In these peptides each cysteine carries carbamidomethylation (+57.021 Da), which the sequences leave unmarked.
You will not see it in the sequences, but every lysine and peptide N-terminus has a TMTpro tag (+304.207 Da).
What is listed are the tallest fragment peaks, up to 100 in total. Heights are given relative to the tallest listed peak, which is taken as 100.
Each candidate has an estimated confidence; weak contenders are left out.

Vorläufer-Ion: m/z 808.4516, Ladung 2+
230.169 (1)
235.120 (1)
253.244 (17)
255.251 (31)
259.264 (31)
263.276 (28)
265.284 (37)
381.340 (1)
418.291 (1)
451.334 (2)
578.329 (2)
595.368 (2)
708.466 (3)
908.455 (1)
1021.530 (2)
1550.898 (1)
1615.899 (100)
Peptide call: LCGSGELGSK, probability 90%
Modifications: only the fixed ones
Molecular formula: C56[13C]14H120N14[15N]4O22S
Calculated monoisotopic mass: 1614.8896 Da
Precursor error: -0.6 ppm
Share of listed intensity explained: 42%
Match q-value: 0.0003
Neutral mass: 1614.889 Da
Order not shown by the fragments: G3-E6, G8-K10
Fragment ions:
595.368 y(3)
708.466 y(4)
418.291 b(1)
578.329 b(2)
908.455 b(6)
1021.530 b(7)
1615.899 prec

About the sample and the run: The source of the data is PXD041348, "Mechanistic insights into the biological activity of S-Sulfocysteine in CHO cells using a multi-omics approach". The sample originates from Cricetulus griseus. Experimental condition: run type: fraction series; strain: CHO-K1 GS; material: cells; extract: tryptic peptides, high pH reversed-phase fraction; fraction: fraction 3. Proteins were digested with trypsin. Mass spectrometer: timsTOF Pro.